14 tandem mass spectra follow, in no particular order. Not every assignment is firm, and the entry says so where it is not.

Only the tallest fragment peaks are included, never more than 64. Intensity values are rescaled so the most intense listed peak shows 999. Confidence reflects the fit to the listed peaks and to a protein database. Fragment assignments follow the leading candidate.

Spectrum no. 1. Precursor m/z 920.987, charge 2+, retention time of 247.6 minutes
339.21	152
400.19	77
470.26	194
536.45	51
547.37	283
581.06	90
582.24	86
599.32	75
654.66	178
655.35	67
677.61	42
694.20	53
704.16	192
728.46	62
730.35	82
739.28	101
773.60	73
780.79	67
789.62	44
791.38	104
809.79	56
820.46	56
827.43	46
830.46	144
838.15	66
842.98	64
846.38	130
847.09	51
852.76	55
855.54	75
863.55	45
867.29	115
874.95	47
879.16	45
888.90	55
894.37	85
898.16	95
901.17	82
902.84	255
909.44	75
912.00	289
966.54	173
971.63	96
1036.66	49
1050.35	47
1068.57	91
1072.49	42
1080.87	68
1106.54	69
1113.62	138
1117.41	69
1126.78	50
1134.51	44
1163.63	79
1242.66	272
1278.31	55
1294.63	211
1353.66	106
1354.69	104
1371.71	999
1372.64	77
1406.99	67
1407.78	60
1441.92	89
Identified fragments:
470.26: y(4)
599.32: y(5) +E
728.46: y(6) +E
1068.57: y(9) +GPW
1294.63: y(11) +PE
400.19: b(2) +[TMT6plex]-AV
547.37: b(3) +F
773.60: b(5) +PE
830.46: b(6) +G
1113.62: b(8) +PW
1242.66: b(9) +E
1371.71: b(10) +E
909.44: b(7)-H2O
1353.66: b(10)-H2O
912.00: p-H2O++
1354.69: b(10)-H2O M+1
1372.64: b(10) M+1
Call: [TMT6plex]-AVFPEGPWEEPLQL
Match confidence: almost certain, 99%
Close rivals: none
Mods: a TMT 6/10/11-plex tag on the N-terminus; Explained intensity: 46%; Cleavages seen: 7 of 13; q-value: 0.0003; Order taken from the database: A1-V2, P4-E5, P7-W8, P11-L14

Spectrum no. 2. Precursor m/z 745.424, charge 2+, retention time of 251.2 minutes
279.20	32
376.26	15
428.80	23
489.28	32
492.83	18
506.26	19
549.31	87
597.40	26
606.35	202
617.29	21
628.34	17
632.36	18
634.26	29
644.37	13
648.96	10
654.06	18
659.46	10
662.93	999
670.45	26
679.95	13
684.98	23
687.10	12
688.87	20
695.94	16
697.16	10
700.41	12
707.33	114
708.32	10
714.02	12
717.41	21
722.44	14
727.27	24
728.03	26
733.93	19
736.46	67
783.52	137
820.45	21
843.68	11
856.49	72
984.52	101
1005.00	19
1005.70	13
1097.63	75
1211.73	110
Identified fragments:
279.20: y(2) +LF
506.26: y(4) +LN
634.26: y(5) +Q
856.49: b(6)
984.52: b(7) +Q
1097.63: b(8) +L
1211.73: b(9) +N
489.28: y(4)-NH3
617.29: y(5)-NH3
736.46: p-H2O++
Call: [TMT6plex]-GVLEDIQLNLF
Match confidence: almost certain, 99%
Close rivals: none
Mods: a TMT 6/10/11-plex tag on the N-terminus; Explained intensity: 22%; Cleavages seen: 4 of 10; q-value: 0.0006; Order taken from the database: G1-I6, L10-F11

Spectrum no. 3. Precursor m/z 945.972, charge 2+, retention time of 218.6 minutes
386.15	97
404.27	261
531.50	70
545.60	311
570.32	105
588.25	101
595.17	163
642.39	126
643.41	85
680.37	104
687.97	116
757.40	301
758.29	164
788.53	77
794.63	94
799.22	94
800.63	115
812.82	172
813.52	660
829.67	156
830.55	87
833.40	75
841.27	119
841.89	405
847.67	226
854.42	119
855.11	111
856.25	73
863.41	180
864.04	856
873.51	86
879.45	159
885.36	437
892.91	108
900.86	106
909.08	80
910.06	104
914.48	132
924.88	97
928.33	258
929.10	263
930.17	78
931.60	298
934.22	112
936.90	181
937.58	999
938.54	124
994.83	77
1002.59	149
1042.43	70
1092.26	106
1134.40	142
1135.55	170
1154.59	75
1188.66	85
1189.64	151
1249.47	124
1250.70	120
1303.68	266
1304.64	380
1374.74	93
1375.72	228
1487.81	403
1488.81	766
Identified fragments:
404.27: y(3) +HTF
588.25: y(5) +AI
1134.40: y(10)
1249.47: y(11) +D
642.39: b(4)
757.40: b(5) +D
1188.66: b(9)
1303.68: b(10) +D
1374.74: b(11) +A
1487.81: b(12) +I
386.15: y(3)-H2O
570.32: y(5)-H2O
931.60: y(8)-H2O
936.90: p-H2O++
758.29: b(5) M+1
Call: [TMT6plex]-LSPDDANFVDAIHTF
Match confidence: almost certain, 99%
Close rivals: none
Mods: a TMT 6/10/11-plex tag on the N-terminus; Explained intensity: 22%; Cleavages seen: 6 of 14; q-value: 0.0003; Species: Rattus norvegicus; Order taken from the database: L1-D4, A6-V9, H13-F15

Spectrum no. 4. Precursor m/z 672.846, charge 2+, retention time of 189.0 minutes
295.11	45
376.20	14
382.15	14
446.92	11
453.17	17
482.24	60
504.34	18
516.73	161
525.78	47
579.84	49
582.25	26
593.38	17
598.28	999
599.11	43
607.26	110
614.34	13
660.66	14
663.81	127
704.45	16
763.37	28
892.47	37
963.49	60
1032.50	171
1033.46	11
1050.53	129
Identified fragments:
295.11: y(2) +YL
382.15: y(3) +S
453.17: y(4) +A
582.25: y(5) +E
763.37: b(5)
892.47: b(6) +E
963.49: b(7) +A
1050.53: b(8) +S
1032.50: b(8)-H2O
663.81: p-H2O++
Call: [TMT6plex]-AGEYLEASYL
Match confidence: highly likely, 90%
Close rivals: none
Mods: a TMT 6/10/11-plex tag on the N-terminus; Explained intensity: 29%; Cleavages seen: 4 of 9; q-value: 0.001; Species: Rattus norvegicus; Order taken from the database: A1-L5, Y9-L10

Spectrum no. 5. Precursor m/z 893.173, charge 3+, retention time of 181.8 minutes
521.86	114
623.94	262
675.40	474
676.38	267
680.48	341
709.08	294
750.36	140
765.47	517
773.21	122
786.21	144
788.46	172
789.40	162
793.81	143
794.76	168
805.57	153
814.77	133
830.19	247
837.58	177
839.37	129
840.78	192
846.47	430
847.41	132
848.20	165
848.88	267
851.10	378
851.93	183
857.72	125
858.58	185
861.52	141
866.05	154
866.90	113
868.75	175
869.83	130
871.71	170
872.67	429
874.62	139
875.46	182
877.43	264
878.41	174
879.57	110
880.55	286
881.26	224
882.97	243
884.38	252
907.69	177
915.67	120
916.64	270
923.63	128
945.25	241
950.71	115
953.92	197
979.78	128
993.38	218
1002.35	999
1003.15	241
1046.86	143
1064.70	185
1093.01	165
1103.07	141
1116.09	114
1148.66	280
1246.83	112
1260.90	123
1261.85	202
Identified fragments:
675.40: y(4)
846.47: y(6) +GN
1148.66: y(9) +GNM
1261.85: y(10) +L
521.86: b(6)++
1246.83: b(8) +GF
623.94: b(8)++
680.48: b(9)++ +I
709.08: b(10)++ +G
765.47: b(11)++ +L
851.10: b(13)++ +GN
945.25: b(15)++ +MG
1002.35: b(16)++ +N
1116.09: b(18)++ +PM
916.64: y(16)++ or b(14)++
676.38: y(4) M+1
847.41: y(6) M+1
Call: [TMT6plex]-ASK[TMT6plex]TPVGFIGLGNMGNPMAK[TMT6plex]
Match confidence: almost certain, 99%
Close rivals: none
Mods: a TMT 6/10/11-plex tag on the N-terminus, a TMT 6/10/11-plex tag on K3 and a TMT 6/10/11-plex tag on K20; Explained intensity: 40%; Cleavages seen: 10 of 19; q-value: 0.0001; Species: Rattus norvegicus; Order taken from the database: A1-V6, G7-F8, G12-N13, P17-M18, A19-K20

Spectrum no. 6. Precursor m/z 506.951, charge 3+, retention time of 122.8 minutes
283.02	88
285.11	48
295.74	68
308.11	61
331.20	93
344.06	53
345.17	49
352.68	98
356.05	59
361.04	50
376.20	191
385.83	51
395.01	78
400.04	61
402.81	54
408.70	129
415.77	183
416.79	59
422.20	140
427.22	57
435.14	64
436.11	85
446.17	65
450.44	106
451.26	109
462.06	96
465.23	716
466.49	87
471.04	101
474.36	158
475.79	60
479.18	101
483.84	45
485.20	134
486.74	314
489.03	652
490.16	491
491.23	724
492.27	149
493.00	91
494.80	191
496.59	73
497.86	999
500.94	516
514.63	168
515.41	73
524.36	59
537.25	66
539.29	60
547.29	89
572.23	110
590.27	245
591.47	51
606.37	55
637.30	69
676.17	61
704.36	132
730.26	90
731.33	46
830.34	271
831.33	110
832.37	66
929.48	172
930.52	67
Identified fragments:
376.20: y(1) +K[TMT6plex]
491.23: y(2) +D
590.27: y(3) +V
295.74: y(3)++
474.36: y(6)++ +EEV
344.06: b(1) +[TMT6plex]-N
830.34: b(5)
415.77: b(5)++
465.23: b(6)++ +V
514.63: b(7)++ +V
572.23: b(3) or b(8)++
929.48: b(6) or y(6)-H2O
500.94: p-H2O+++
492.27: y(2) M+1
831.33: b(5) M+1
Call: [TMT6plex]-NLDEEVVDK[TMT6plex]
Match confidence: almost certain, 99%
Close rivals: none
Mods: a TMT 6/10/11-plex tag on the N-terminus and a TMT 6/10/11-plex tag on K9; Explained intensity: 39%; Cleavages seen: 6 of 8; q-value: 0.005; Order taken from the database: L2-D3

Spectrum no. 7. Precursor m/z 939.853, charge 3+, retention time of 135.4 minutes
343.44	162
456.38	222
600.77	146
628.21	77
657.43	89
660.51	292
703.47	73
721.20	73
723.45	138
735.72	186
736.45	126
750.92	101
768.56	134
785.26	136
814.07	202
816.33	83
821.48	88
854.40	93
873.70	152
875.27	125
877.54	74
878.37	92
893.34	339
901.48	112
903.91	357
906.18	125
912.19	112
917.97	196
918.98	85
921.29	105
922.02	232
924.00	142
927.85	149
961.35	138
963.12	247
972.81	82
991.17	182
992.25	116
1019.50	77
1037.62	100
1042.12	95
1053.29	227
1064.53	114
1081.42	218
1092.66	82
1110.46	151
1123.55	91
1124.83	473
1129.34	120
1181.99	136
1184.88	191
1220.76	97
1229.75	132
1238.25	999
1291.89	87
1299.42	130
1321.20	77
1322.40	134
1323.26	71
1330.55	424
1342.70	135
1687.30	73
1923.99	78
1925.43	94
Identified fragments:
893.34: y(9)
1092.66: y(11) +AQ
785.26: y(16)++
1081.42: y(22)++
721.20: y(22)+++
1124.83: y(23)++ +S
1181.99: y(24)++ +N
1238.25: y(25)++ +I
343.44: b(1) +[TMT6plex]-I
456.38: b(2) +I
657.43: b(4) +NS
963.12: b(17)++
1322.40: b(25)++
873.70: y(18)-H2O++
1220.76: a(10)
1037.62: y(21)++ or b(8)-NH3
Call: [TMT6plex]-IINSSGPRPPVPPSPAQPPPGVSPSR
Match confidence: about even, 60%
Close rivals: none

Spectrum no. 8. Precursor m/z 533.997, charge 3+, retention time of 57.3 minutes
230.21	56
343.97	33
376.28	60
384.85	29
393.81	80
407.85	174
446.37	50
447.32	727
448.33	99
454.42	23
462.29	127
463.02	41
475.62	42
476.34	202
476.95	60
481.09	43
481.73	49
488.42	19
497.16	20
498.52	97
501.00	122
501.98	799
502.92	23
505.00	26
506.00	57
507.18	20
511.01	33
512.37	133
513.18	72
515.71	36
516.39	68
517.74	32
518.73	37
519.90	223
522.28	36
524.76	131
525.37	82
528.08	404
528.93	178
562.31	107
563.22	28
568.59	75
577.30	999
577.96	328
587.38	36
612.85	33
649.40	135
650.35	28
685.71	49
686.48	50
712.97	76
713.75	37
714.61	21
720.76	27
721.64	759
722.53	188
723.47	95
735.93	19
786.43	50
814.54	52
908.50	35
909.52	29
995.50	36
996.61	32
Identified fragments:
376.28: y(1) +K[TMT6plex]
447.32: y(2) +A
562.31: y(3) +N[Deamidated]
649.40: y(4) +S
786.43: y(5) +H
393.81: y(5)++
587.38: b(1) +[TMT6plex]-K[TMT6plex]
686.48: b(2) +V
814.54: b(3) +Q
407.85: b(3)++
476.34: b(4)++ +H
519.90: b(5)++ +S
577.30: b(6)++ +N[Deamidated]
612.85: b(7)++ +A
498.52: y(7)-H2O++
528.08: p-H2O+++
448.33: y(2) M+1
563.22: y(3) M+1
650.35: y(4) M+1
Call: [TMT6plex]-K[TMT6plex]VQHSN[Deamidated]AK[TMT6plex]
Match confidence: almost certain, 99%
Close rivals: none
Mods: a TMT 6/10/11-plex tag on the N-terminus, a TMT 6/10/11-plex tag on K1, deamidation on N6 and a TMT 6/10/11-plex tag on K8; Explained intensity: 46%; Cleavages seen: 7 of 7; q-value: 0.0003; Order taken from the database: none

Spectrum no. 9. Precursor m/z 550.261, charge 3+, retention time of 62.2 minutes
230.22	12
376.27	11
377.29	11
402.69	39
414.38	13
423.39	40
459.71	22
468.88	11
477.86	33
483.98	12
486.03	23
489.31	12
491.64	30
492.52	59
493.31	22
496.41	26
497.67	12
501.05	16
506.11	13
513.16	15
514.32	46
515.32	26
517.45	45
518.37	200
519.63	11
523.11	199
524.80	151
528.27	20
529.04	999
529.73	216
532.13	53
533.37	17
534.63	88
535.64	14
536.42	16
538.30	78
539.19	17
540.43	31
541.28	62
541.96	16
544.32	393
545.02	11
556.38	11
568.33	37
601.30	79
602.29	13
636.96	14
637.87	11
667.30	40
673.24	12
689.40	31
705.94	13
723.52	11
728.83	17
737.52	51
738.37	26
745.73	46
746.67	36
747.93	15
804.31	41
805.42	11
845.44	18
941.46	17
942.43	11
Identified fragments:
538.30: y(4)
667.30: y(5) +E
804.31: y(6) +H
402.69: y(6)++
524.80: y(8)++ +PM[Oxidation]
568.33: y(9)++ +S
514.32: b(2) +[TMT6plex]-FH
601.30: b(3) +S
423.39: b(5)++ +PM[Oxidation]
491.64: b(6)++ +H
544.32: p-H2O+++
539.19: y(4) M+1
602.29: b(3) M+1
805.42: y(6) M+1
Call: [TMT6plex]-FHSPM[Oxidation]HEYAER
Match confidence: almost certain, 99%
Close rivals: none
Mods: a TMT 6/10/11-plex tag on the N-terminus and oxidation on M5; Explained intensity: 27%; Cleavages seen: 5 of 10; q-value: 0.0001; Species: Rattus norvegicus; Order taken from the database: F1-H2, P4-M5, Y8-R11

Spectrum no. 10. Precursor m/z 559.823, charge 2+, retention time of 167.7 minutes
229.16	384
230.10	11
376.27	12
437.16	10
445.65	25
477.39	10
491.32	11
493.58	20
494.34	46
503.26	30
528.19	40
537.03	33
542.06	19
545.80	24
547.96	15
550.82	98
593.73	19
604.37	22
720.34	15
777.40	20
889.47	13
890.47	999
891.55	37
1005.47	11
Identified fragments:
229.16: y(2) +PL
720.34: b(4)
777.40: b(5) +G
890.47: b(6) +L
503.26: b(2)-H2O
550.82: p-H2O++
891.55: b(6) M+1
Call: [TMT6plex]-YQQAGLPL
Match confidence: more likely than not, 65%
Close rivals: none

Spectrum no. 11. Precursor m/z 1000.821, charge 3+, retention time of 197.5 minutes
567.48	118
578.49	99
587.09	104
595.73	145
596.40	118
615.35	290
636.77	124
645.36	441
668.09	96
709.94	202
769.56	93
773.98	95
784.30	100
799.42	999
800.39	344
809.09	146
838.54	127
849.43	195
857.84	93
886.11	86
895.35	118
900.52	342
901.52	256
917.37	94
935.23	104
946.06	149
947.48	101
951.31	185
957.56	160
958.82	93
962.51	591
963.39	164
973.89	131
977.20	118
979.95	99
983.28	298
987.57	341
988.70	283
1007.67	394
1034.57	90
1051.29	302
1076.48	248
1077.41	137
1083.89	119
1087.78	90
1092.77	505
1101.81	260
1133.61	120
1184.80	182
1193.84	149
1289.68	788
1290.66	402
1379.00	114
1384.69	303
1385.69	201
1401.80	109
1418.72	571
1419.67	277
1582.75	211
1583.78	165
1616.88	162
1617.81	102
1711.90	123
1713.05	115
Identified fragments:
615.35: y(6)
799.42: y(8) +PS
900.52: y(9) +T
987.57: y(10) +S
1384.69: y(14)
1582.75: y(16) +PT
1711.90: y(17) +E
849.43: b(6)
962.51: b(7) +I
1076.48: b(8) +N
1133.61: b(9) +G
1289.68: b(11) +GV
645.36: b(11)++
1418.72: b(12) +E
1616.88: b(14) +PT
809.09: b(14)++
1007.67: b(18)++
1051.29: b(19)++ +S
1101.81: b(20)++ +T
1193.84: b(22)++ +PS
1379.00: b(26)++
1092.77: b(20)-H2O++
1184.80: b(22)-H2O++
800.39: y(8) M+1
963.39: b(7) M+1
1077.41: b(8) M+1
1290.66: b(11) M+1
1385.69: y(14) M+1
1419.67: b(12) M+1
1583.78: y(16) M+1
1617.81: b(14) M+1
1713.05: y(17) M+1
Call: [TMT6plex]-DTSSNDINGGVEPTPSNVSTPSPSADLL
Match confidence: highly likely, 90%
Close rivals: none
Mods: a TMT 6/10/11-plex tag on the N-terminus; Explained intensity: 70%; Cleavages seen: 12 of 27; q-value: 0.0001; Species: Rattus norvegicus; Order taken from the database: D1-D6, G10-V11, P13-T14, P15-V18, P21-S22, P23-D26

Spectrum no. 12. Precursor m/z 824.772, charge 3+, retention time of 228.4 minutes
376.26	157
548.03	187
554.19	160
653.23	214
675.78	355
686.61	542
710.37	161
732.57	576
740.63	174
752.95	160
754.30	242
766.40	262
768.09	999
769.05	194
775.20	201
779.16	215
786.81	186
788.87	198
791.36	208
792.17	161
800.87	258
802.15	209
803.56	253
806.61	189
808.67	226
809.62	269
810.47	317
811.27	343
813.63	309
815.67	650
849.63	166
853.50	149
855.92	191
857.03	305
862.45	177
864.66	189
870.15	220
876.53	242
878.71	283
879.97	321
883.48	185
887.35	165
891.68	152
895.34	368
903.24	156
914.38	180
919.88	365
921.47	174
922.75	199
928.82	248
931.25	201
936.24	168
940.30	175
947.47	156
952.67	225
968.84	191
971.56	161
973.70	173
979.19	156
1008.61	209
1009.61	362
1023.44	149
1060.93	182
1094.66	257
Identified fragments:
554.19: y(4)
653.23: y(5) +V
766.40: y(6) +I
895.34: y(7) +E
1008.61: y(8) +L
931.25: y(16)++
710.37: b(4)
952.67: b(6) +NQ
1094.66: b(8) +AA
675.78: b(10)++ +QQ
732.57: b(11)++ +L
788.87: b(12)++ +L
853.50: b(13)++ +E
1023.44: b(7) or b(16)++
Call: [TMT6plex]-YMSVNQAAQQLLEIVQNHR isolated at M+1
Match confidence: almost certain, 99%
Close rivals: none
Mods: a TMT 6/10/11-plex tag on the N-terminus; Explained intensity: 22%; Cleavages seen: 10 of 18; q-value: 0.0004; Species: Rattus norvegicus; Order taken from the database: Y1-S3, N5-Q6, Q16-R19

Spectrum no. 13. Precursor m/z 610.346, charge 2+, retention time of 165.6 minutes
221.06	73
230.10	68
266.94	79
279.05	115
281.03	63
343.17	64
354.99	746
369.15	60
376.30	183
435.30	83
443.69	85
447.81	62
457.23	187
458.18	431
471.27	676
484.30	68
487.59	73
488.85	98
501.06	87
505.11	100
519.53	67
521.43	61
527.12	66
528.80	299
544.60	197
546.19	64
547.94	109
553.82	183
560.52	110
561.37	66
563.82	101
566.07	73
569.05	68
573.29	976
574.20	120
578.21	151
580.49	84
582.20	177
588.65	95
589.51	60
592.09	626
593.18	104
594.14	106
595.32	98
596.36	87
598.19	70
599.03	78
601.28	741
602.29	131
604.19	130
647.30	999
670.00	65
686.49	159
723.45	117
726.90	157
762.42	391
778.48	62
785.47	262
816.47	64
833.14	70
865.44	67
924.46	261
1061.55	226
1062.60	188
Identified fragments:
279.05: y(2) +PY
435.30: y(3) +R
647.30: y(5) +LV
762.42: y(6) +D
343.17: b(1) +[TMT6plex]-L
458.18: b(2) +D
573.29: b(3) +D
686.49: b(4) +L
785.47: b(5) +V
471.27: b(6)++ +R
924.46: b(6)-NH3
601.28: p-H2O++
574.20: b(3) M+1
Call: [TMT6plex]-LDDLVRPY
Match confidence: almost certain, 99%
Close rivals: none
Mods: a TMT 6/10/11-plex tag on the N-terminus; Explained intensity: 45%; Cleavages seen: 6 of 7; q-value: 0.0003; Species: Rattus norvegicus; Order taken from the database: P7-Y8

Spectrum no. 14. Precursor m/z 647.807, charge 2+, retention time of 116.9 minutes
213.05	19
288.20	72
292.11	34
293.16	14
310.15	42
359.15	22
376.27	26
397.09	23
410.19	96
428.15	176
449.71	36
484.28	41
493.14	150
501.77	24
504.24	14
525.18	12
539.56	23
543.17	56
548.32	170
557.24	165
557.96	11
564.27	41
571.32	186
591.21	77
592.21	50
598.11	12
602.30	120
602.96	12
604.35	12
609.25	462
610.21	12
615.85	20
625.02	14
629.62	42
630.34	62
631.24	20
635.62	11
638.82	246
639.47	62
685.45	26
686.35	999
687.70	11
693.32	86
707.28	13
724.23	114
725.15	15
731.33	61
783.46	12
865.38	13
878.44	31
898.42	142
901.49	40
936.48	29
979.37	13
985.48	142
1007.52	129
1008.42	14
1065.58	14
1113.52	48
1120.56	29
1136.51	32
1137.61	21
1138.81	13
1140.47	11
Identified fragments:
310.15: y(2) +QY
397.09: y(3) +S
609.25: y(5) +PD
724.23: y(6) +D
571.32: b(3) +[TMT6plex]-NNL
686.35: b(4) +D
898.42: b(6) +PD
985.48: b(7) +S
1113.52: b(8) +Q
292.11: y(2)-H2O
591.21: y(5)-H2O
638.82: p-H2O++
610.21: y(5) M+1
725.15: y(6) M+1
Call: [TMT6plex]-NNLDPDSQY
Match confidence: almost certain, 99%
Close rivals: none
Mods: a TMT 6/10/11-plex tag on the N-terminus; Explained intensity: 54%; Cleavages seen: 5 of 8; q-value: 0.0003; Species: Rattus norvegicus; Order taken from the database: N1-L3, P5-D6

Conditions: Sample source (organism): Rattus norvegicus. Digest: trypsin. Fragment spectra were generated by CID and measured on Orbitrap Fusion Lumos. Fragments were measured at unit resolution, so match them within 0.5 m/z.